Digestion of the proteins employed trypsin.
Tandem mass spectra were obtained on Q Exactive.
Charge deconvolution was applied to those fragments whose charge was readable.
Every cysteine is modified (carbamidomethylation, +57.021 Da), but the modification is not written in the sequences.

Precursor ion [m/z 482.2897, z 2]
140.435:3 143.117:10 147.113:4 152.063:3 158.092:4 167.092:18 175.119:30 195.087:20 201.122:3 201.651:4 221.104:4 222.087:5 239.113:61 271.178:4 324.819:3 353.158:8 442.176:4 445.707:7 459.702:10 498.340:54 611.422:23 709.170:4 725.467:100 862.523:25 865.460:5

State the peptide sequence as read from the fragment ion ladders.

The precursor at m/z 482.2897 with charge 2+ has a neutral mass of 962.565 Da.

The y series goes from the C-terminus, and its starting value is water plus a proton (19.018):
y1 175.119: +156.101 = R
y? 498.340: +323.221 = residues left unassigned
y? 611.422: +113.082 = L/I
y? 725.467: +114.045 = N
y? 862.523: +137.056 = H
Gap from the last y ion to MH+: 101.05 = T

Reading the b ions from the N-terminus, with a proton (1.007) as the start:
b2 239.113: +238.106 = a mass that would fit H + T
b3 353.158: +114.045 = N

What the steps support is THNL[323.221]R; they leave the rest open. Mass does not tell L from I, so L stands for either.

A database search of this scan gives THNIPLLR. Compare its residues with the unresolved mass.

The gap of 323.221 is PLL, calculated 323.221.
Its calculated mass is 962.566 Da, and the precursor gives 962.565.

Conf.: 0.99
Assignments: 725.467 y6, 239.113 b2, 498.340 y4, 175.119 y1, 862.523 y7, 611.422 y5, 353.158 b3, 271.178 y2-NH3, 221.104 b2-H2O, 158.092 y1-NH3